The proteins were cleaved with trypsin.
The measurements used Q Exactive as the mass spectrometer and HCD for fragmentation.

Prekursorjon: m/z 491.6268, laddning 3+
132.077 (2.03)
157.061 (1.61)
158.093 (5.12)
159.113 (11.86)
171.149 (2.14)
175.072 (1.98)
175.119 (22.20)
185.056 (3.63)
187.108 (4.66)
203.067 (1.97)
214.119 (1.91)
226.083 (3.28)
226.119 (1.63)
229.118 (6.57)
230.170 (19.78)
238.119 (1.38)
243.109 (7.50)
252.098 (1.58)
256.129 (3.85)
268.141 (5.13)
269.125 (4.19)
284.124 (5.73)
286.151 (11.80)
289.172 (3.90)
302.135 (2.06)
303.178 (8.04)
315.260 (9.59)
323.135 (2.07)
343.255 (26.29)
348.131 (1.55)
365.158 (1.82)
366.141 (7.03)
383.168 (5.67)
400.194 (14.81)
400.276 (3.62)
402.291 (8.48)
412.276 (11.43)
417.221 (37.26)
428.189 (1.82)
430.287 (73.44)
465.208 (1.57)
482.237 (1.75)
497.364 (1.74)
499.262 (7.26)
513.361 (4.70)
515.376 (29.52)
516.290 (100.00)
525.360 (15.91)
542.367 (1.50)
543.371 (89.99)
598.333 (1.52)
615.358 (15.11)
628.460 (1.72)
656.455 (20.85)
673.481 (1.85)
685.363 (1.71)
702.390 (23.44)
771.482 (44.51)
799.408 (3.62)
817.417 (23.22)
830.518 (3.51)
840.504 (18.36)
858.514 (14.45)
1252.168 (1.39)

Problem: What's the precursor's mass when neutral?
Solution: By the relation M = (m/z − 1.00728) × 3, M is 1471.859 Da.

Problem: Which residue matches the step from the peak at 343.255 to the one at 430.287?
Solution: The distance between the peaks is 87.032, which fits the residue mass of serine (S), 87.032.

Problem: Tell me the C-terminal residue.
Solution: Arginine, symbol R.

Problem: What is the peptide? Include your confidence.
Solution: (+229.16)-LSLLDSVVNQR (prob. 99%)

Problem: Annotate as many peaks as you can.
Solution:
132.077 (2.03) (none)
157.061 (1.61) (none)
158.093 (5.12) (y1-NH3)
159.113 (11.86) (int. SV-CO)
171.149 (2.14) (none)
175.072 (1.98) (int. DS-CO)
175.119 (22.20) (y1)
185.056 (3.63) (int. DS-H2O)
187.108 (4.66) (int. SV)
203.067 (1.97) (int. DS)
214.119 (1.91) (int. VN)
226.083 (3.28) (none)
226.119 (1.63) (none)
229.118 (6.57) (int. LD)
230.170 (19.78) (intact tag)
238.119 (1.38) (none)
243.109 (7.50) (int. NQ)
252.098 (1.58) (none)
256.129 (3.85) (none)
268.141 (5.13) (none)
269.125 (4.19) (none)
284.124 (5.73) (int. DSV-H2O)
286.151 (11.80) (y2-NH3)
289.172 (3.90) (none)
302.135 (2.06) (int. DSV)
303.178 (8.04) (y2)
315.260 (9.59) (a1)
323.135 (2.07) (none)
343.255 (26.29) (b1)
348.131 (1.55) (none)
365.158 (1.82) (none)
366.141 (7.03) (none)
383.168 (5.67) (none)
400.194 (14.81) (y3-NH3)
400.276 (3.62) (none)
402.291 (8.48) (a2)
412.276 (11.43) (b2-H2O)
417.221 (37.26) (y3)
428.189 (1.82) (none)
430.287 (73.44) (b2)
465.208 (1.57) (none)
482.237 (1.75) (none)
497.364 (1.74) (none)
499.262 (7.26) (y4-NH3)
513.361 (4.70) (none)
515.376 (29.52) (a3)
516.290 (100.00) (y4)
525.360 (15.91) (b3-H2O)
542.367 (1.50) (none)
543.371 (89.99) (b3)
598.333 (1.52) (y5-NH3)
615.358 (15.11) (y5)
628.460 (1.72) (a4)
656.455 (20.85) (b4)
673.481 (1.85) (none)
685.363 (1.71) (y6-NH3)
702.390 (23.44) (y6)
771.482 (44.51) (b5)
799.408 (3.62) (y7-H2O)
817.417 (23.22) (y7)
830.518 (3.51) (a6)
840.504 (18.36) (b6-H2O)
858.514 (14.45) (b6)
1252.168 (1.39) (none)

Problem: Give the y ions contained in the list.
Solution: y1, y2, y3, y4, y5, y6 and y7.

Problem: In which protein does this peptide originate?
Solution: Nesprin-1 (SYNE1, Q8NF91), residues 6465 to 6475.

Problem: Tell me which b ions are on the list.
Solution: b1, b2, b3, b4, b5 and b6.

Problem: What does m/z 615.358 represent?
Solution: For m/z 615.358, the assignment is y5: the last 5 residues (VVNQR), charge 1+.